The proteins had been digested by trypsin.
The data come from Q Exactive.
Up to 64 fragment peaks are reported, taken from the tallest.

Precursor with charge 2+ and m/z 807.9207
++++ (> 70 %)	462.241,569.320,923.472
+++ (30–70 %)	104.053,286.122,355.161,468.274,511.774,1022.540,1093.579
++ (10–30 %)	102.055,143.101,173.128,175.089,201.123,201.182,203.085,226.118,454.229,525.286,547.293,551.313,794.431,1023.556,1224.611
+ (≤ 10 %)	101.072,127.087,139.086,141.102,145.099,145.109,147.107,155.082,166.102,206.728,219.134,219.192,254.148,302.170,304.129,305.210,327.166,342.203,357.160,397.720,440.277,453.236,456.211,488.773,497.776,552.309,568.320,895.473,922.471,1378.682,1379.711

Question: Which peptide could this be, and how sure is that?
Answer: (+304.21)-YTPQEVAMATVT (almost certain)

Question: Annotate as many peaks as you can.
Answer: 101.07 (imm Q), 102.06 (y1-H2O), 104.05 (imm M), 175.09 (int AM-CO), 201.12 (y2-H2O), 203.09 (int AM), 219.13 (y2), 226.12 (int PQ), 286.12 (int MAT-H2O), 302.17 (y3-H2O), 304.13 (int MAT), 305.21 (whole tag), 327.17 (int TPQ), 355.16 (int PQE), 440.28 (a1), 454.23 (int PQEV), 468.27 (b1), 551.31 (b2-H2O), 569.32 (b2), 794.43 (b4), 895.47 (a5), 923.47 (b5), 1022.54 (b6), 1093.58 (b7), 1224.61 (b8), 1378.68 (b10-H2O)

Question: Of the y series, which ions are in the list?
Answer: y2.

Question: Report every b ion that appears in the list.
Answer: b1, b2, b4, b5, b6, b7 and b8.